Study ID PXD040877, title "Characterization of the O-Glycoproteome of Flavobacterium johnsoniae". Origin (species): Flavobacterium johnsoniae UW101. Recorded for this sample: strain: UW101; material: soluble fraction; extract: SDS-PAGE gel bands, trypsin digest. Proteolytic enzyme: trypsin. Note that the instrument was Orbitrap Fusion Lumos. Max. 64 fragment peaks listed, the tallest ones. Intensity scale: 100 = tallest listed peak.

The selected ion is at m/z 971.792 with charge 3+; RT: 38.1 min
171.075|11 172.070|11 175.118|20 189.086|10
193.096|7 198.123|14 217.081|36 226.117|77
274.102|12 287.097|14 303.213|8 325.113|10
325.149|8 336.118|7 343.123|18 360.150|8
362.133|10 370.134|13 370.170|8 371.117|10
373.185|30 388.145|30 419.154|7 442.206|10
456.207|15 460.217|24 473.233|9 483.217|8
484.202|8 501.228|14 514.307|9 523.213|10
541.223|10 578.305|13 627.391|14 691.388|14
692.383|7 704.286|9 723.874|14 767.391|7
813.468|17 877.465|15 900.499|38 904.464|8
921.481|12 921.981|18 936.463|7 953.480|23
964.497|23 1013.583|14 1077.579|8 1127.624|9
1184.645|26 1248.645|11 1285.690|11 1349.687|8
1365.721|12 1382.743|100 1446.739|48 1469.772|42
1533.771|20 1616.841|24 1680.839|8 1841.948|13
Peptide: TDGNLGYDTAPQFSPTGNLSWLQM(+15.99)KR
Confidence: 0.99
Mods: oxidation on M24; Formula: C127H193N35O42S; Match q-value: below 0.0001; Protein match: Peptidase S9, prolyl oligopeptidase active site domain protein (Fjoh_0636, A5FM97); Taxon: Flavobacterium johnsoniae
Fragment assignments: 175.118 (y1), 189.086 (a2), 217.081 (b2), 274.102 (b3), 287.097 (int DGN), 303.213 (y2), 336.118 (int GYD), 360.150 (a4), 370.134 (b4-H2O), 370.170 (int PTGN), 371.117 (b4-NH3), 373.185 (int PQF), 388.145 (b4), 460.217 (int PQFS), 473.233 (a5), 483.217 (b5-H2O), 484.202 (b5-NH3), 501.228 (b5), 514.307 (y4-CH4SO), 541.223 (b6-NH3), 578.305 (y4), 627.391 (y5-CH4SO), 691.388 (y5), 704.286 (b7-NH3), 723.874 (y12^2+), 767.391 (y13^2+), 813.468 (y6-CH4SO), 877.465 (y6), 900.499 (y7-CH4SO), 921.481 (y16-CH4SO^2+), 921.981 (y16-CH4SO^2+ M+1), 953.480 (y16^2+), 964.497 (y7), 1013.583 (y8-CH4SO), 1077.579 (y8), 1127.624 (y9-CH4SO), 1184.645 (y10-CH4SO), 1248.645 (y10), 1285.690 (y11-CH4SO), 1349.687 (y11), 1382.743 (y12-CH4SO), 1446.739 (y12), 1469.772 (y13-CH4SO), 1533.771 (y13), 1616.841 (y14-CH4SO), 1680.839 (y14), 1841.948 (y16-CH4SO)